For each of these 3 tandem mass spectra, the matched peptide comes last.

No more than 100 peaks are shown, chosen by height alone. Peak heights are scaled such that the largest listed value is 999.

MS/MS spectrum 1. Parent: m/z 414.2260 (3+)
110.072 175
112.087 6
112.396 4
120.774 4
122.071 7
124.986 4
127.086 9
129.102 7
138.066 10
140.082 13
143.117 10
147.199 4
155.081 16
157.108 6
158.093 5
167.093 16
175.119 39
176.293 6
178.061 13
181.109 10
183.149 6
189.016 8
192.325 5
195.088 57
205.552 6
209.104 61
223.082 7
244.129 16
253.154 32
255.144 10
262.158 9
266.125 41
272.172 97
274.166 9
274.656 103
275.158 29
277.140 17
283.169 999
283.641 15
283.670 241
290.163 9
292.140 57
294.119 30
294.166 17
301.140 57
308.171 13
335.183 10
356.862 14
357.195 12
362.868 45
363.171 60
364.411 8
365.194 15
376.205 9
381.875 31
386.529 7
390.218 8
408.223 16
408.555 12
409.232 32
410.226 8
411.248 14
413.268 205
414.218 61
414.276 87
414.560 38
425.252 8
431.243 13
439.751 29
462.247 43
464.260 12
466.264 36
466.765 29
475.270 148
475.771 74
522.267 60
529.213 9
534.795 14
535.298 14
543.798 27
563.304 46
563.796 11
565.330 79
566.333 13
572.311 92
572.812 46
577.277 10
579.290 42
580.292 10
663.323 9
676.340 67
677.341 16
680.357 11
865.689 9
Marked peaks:
ion	m/z
immonium H	110.072
immonium R-NH3	112.087
a2	127.086
b2	155.081
y1-H2O	157.108
y1-NH3	158.093
internal GH-CO	167.093
y1	175.119
internal HA-CO	181.109
internal GH	195.088
internal HA	209.104
y2-NH3	255.144
internal GHA	266.125
y2	272.172
y4-NH3^2	274.656
y4-NH3^2 13C	275.158
y4^2	283.169
y4^2 13C	283.670
b3	292.140
internal HR	294.166
internal HAV	308.171
y9^3	362.868
internal GHAV	365.194
y10^3	381.875
y6^2	390.218
precursor-H2O^3	408.223
precursor-H2O^3 13C	408.555
y3-NH3	411.248
y7^2	439.751
b5	462.247
y8-H2O^2	466.264
y8-H2O^2 13C	466.765
y8^2	475.270
y8^2 13C	475.771
y9-H2O^2	534.795
y9-H2O^2 13C	535.298
y9^2	543.798
y10-H2O^2	563.304
y10-NH3^2	563.796
y4	565.330
y4 13C	566.333
y10^2	572.311
y10^2 13C	572.812
b7	676.340
b7 13C	677.341
y5	680.357
Top hit: PGHAVVDHRPR 99%
Modifications: none
Taxon: Homo sapiens

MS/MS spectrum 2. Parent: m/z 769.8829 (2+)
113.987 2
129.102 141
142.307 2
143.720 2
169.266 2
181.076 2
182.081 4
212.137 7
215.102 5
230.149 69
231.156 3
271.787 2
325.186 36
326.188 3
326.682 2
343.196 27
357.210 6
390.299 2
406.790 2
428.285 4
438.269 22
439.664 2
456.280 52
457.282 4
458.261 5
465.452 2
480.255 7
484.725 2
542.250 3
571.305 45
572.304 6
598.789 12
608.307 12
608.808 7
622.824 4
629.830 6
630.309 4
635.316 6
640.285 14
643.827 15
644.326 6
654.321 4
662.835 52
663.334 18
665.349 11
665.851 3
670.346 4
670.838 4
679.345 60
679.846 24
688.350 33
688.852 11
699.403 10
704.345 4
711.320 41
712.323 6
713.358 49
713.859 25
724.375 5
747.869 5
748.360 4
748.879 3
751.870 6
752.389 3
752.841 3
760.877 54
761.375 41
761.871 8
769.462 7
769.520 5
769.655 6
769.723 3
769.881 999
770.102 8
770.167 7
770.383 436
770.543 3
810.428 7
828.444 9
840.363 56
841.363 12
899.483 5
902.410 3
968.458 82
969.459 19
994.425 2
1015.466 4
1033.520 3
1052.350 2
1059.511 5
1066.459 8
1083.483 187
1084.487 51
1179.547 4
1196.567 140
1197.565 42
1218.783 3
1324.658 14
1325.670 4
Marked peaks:
ion	m/z
y1	182.081
internal TK-H2O	212.137
b2	215.102
internal TK	230.149
b3-H2O	325.186
b3-H2O 13C	326.188
b3	343.196
internal KID	357.210
a4	428.285
b4-H2O	438.269
b4	456.280
b4 13C	457.282
internal TKID	458.261
y4	480.255
y9^2	542.250
b5	571.305
b5 13C	572.304
y10^2	598.789
b10^2	608.307
b10^2 13C	608.808
b11-NH3^2	635.316
y5	640.285
b11^2	643.827
b11^2 13C	644.326
y11-NH3^2	654.321
y11^2	662.835
y11^2 13C	663.334
b12-H2O^2	670.346
b12-NH3^2	670.838
b12^2	679.345
b12^2 13C	679.846
b6	699.403
y6	711.320
y6 13C	712.323
y12^2	713.358
y12^2 13C	713.859
precursor-H2O^2	760.877
precursor-H2O^2 13C	761.375
precursor-H2O^2 13C2	761.871
precursor^2	769.881
precursor^2 13C	770.383
b7-H2O	810.428
b7	828.444
y7	840.363
y7 13C	841.363
b8	899.483
y8	968.458
y8 13C	969.459
b9	1059.511
y9-NH3	1066.459
y9	1083.483
y9 13C	1084.487
y10-NH3	1179.547
y10	1196.567
y10 13C	1197.565
y11	1324.658
y11 13C	1325.670
Top hit: [Acetyl]-ATKIDKEAC[Carbamidomethyl]RAAY 99%
Modifications: acetylation on the N-terminus and carbamidomethylation on C9
Taxon: Homo sapiens

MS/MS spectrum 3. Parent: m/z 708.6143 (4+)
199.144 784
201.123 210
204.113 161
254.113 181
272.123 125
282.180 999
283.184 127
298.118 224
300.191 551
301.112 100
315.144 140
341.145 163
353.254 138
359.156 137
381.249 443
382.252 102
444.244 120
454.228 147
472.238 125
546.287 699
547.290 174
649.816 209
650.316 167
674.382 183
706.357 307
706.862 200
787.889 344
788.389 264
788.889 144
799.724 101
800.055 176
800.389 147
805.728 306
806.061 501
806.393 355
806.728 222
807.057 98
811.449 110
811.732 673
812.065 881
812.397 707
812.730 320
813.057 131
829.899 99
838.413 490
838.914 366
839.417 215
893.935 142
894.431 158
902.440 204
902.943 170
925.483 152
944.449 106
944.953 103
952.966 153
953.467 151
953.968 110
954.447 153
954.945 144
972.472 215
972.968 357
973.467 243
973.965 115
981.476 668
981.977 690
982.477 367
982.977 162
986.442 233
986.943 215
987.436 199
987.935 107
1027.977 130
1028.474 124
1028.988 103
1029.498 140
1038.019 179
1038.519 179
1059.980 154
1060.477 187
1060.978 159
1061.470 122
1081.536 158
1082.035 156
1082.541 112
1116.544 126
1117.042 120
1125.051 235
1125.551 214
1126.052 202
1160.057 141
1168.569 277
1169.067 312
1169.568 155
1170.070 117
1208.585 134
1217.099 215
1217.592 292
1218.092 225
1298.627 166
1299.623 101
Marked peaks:
ion	m/z
b2	199.144
internal VT	201.123
internal PSS-H2O	254.113
internal PSS	272.123
b3-H2O	282.180
b3-H2O 13C	283.184
b3	300.191
internal PSSS	359.156
b4-H2O	381.249
b4-H2O 13C	382.252
internal PSSSL	472.238
y5	546.287
y5 13C	547.290
y11^2	649.816
y11^2 13C	650.316
y6	674.382
y12^2	706.357
y12^2 13C	706.862
y13^2	787.889
y13^2 13C	788.389
y13^2 13C2	788.889
y7	811.449
y22^3	811.732
y22^3 13C	812.065
y22^3 13C2	812.397
y22^3 13C3	812.730
y14-NH3^2	829.899
y14^2	838.413
y14^2 13C	838.914
y14^2 13C2	839.417
y15-NH3^2	893.935
y15-NH3^2 13C	894.431
y15^2	902.440
y15^2 13C	902.943
y8	925.483
y16-NH3^2	944.449
y16-NH3^2 13C	944.953
y16^2	952.966
y16^2 13C	953.467
y16^2 13C2	953.968
y17-H2O^2	972.472
y17-NH3^2	972.968
y17-NH3^2 13C	973.467
y17-NH3^2 13C2	973.965
y17^2	981.476
y17^2 13C	981.977
y17^2 13C2	982.477
y17^2 13C3	982.977
y18^2	1038.019
y18^2 13C	1038.519
y19^2	1081.536
y19^2 13C	1082.035
y19^2 13C2	1082.541
y20^2	1125.051
y20^2 13C	1125.551
y20^2 13C2	1126.052
y21-NH3^2	1160.057
y21^2	1168.569
y21^2 13C	1169.067
y21^2 13C2	1169.568
y21^2 13C3	1170.070
y22-NH3^2	1208.585
y22^2	1217.099
y22^2 13C	1217.592
y22^2 13C2	1218.092
y11	1298.627
y11 13C	1299.623
Top hit: VVTVPSSSLGTQTYIC[Carbamidomethyl]NVNHKPSNTK 99%
Modifications: carbamidomethylation on C16

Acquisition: Origin (species): Homo sapiens. Which fragmentation method? HCD.